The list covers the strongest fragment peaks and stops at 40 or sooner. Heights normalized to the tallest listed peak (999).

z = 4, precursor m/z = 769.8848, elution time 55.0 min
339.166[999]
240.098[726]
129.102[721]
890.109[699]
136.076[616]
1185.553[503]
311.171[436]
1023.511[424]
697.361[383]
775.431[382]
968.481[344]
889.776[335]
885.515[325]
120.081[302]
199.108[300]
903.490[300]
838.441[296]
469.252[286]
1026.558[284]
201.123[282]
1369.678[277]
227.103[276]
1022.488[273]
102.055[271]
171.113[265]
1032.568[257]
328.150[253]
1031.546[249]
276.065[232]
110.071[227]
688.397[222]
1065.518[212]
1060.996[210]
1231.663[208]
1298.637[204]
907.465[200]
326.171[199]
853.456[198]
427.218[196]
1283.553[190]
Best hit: [Gln->pyro-Glu]-QQVAPTDDETGKELVLALYDYQEKSPR
Match probability: 90%
PTMs: cyclisation to pyroglutamate on the N-terminus
Theoretical neutral mass: 3075.5037 Da
Precursor error: +2.1 ppm
Intensity explained: 41%
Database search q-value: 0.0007
From protein: Spectrin alpha chain, non-erythrocytic 1 (SPTAN1, Q13813)
Observed mass: 3075.510 Da
Ions assigned:
339.166[999] b3
240.098[726] b2
129.102[721] ?
890.109[699] y23+++ 13C
136.076[616] imm Y
1185.553[503] y9
311.171[436] a3
1023.511[424] ?
697.361[383] ?
775.431[382] ?
968.481[344] ?
889.776[335] y23+++
885.515[325] ?
120.081[302] ?
199.108[300] ?
903.490[300] ?
838.441[296] ?
469.252[286] ?
1026.558[284] ?
201.123[282] ?
1369.678[277] y11
227.103[276] ?
1022.488[273] y8
102.055[271] imm E
171.113[265] ?
1032.568[257] ?
328.150[253] ?
1031.546[249] ?
276.065[232] ?
110.071[227] ?
688.397[222] ?
1065.518[212] ?
1060.996[210] ?
1231.663[208] ?
1298.637[204] y10
907.465[200] y7
326.171[199] ?
853.456[198] ?
427.218[196] ?
1283.553[190] ?

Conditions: Organism(s): Homo sapiens. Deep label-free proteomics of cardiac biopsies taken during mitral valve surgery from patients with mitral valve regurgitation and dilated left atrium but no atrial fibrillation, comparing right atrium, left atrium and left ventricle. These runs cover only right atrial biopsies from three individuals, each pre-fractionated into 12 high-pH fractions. Protein cleavage by trypsin. Data were collected with HCD fragmentation on Q Exactive.